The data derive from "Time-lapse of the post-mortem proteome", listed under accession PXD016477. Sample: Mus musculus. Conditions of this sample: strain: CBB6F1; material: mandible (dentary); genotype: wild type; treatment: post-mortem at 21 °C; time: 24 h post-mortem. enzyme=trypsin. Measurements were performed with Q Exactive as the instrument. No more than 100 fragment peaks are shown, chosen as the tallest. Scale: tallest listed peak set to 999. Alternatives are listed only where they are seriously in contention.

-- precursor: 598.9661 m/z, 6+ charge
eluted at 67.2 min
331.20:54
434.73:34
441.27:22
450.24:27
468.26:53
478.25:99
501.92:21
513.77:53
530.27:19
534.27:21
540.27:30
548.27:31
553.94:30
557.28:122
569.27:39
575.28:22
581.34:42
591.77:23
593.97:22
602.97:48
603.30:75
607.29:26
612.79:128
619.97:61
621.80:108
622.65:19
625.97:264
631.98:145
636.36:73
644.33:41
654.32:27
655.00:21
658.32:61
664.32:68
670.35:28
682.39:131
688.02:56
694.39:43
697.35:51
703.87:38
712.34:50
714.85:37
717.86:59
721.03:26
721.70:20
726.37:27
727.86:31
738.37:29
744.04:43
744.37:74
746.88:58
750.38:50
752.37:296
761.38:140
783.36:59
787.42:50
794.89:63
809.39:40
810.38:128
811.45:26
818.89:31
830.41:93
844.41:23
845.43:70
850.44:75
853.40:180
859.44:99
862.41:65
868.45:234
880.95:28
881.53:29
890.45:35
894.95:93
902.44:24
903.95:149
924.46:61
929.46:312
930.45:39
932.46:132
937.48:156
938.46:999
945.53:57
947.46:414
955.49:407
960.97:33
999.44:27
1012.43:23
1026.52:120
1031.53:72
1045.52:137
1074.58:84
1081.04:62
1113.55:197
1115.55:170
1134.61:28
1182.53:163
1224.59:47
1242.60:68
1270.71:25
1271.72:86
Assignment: GLSDHRTYHDLRHAFSPVASVESASGETLHSPK
Reliability: very strong
Molecular formula: C155H238N48O51; Calculated mass: 3587.7506 Da; Explained intensity: 59%; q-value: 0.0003; Species: Mus musculus; Order not fixed by the main ion series: G1-Y8, H9-D10, L11-R12, S20-V21, G26-E27, S31-K33
What each peak is: 331.20 [y3] | 468.26 [y4] | 581.34 [y5] | 682.39 [y6] | 868.45 [y8] | 434.73 [y8++] | 955.49 [y9] | 478.25 [y9++] | 1026.52 [y10] | 513.77 [y10++] | 1113.55 [y11] | 557.28 [y11++] | 1242.60 [y12] | 621.80 [y12++] | 714.85 [y14++] | 750.38 [y15++] | 930.45 [b8] | 1182.53 [b10] | 591.77 [b10++] | 726.37 [b12++] | 794.89 [b13++] | 530.27 [b13+++] | 830.41 [b14++] | 553.94 [b14+++] | 903.95 [b15++] | 602.97 [b15+++] | 947.46 [b16++] | 631.98 [b16+++] | 664.32 [b17+++] | 1045.52 [b18++] | 697.35 [b18+++] | 1081.04 [b19++] | 721.03 [b19+++] | 450.24 [y4-H2O] | 850.44 [y8-H2O] | 937.48 [y9-H2O] | 938.46 [y9-NH3] | 548.27 [y11-H2O++] | 1224.59 [y12-H2O] | 612.79 [y12-H2O++] | 894.95 [b15-H2O++] | 1115.55 [b20-H2O++] | 902.44 [a8]